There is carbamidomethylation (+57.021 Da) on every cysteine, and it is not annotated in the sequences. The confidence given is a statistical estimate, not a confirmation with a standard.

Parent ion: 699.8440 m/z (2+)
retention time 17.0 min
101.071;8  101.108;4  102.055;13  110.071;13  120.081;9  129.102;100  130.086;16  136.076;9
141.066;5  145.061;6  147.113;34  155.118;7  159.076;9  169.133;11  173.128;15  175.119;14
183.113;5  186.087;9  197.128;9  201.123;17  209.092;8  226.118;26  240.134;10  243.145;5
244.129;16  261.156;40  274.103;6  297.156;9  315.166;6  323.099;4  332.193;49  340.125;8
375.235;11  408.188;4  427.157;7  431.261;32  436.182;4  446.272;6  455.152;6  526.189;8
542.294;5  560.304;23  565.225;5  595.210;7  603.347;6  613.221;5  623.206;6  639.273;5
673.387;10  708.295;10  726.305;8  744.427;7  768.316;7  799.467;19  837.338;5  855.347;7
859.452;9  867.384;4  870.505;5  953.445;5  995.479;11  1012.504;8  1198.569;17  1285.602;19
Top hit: LSGEH(+15.99)DALEVANK
Match confidence: highly likely
Mass error: -3.7 ppm
Explained intensity: 69%
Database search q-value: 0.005
From protein: 60S ribosomal protein L23 (PF3D7_1323400, Q8IE82)
Location: 174-186
Neutral mass: 1397.673 Da
Residues the ladder does not order: G3-E4
Assigned peaks: 147.113 y1, 261.156 y2, 332.193 y3, 431.261 y4, 560.304 y5, 673.387 y6, 744.427 y7, 859.452 y8, 1012.504 y9, 1198.569 y11, 1285.602 y12, 201.123 b2, 726.305 b7, 129.102 y1-H2O, 130.086 y1-NH3, 243.145 y2-H2O, 244.129 y2-NH3, 315.166 y3-NH3, 542.294 y5-H2O, 995.479 y9-NH3, 183.113 b2-H2O, 240.134 b3-H2O, 708.295 b7-H2O, 173.128 a2, 145.061 int(SG), 186.087 int(AN), 274.103 int(SGE), 340.125 int(GEH(+15.99)), 427.157 int(SGEH(+15.99)), 455.152 int(GEH(+15.99)D), 101.108 imm K, 102.055 imm E, 110.071 imm H

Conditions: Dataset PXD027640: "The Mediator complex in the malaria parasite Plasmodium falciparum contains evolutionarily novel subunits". Origin (species): Plasmodium falciparum 3D7. Experimental condition: strain: 3D7; genotype: PfMed31 HA-tagged; treatment: bait: PfMed31-HA. Protein digestion was performed with trypsin. For these measurements the instrument was Q Exactive.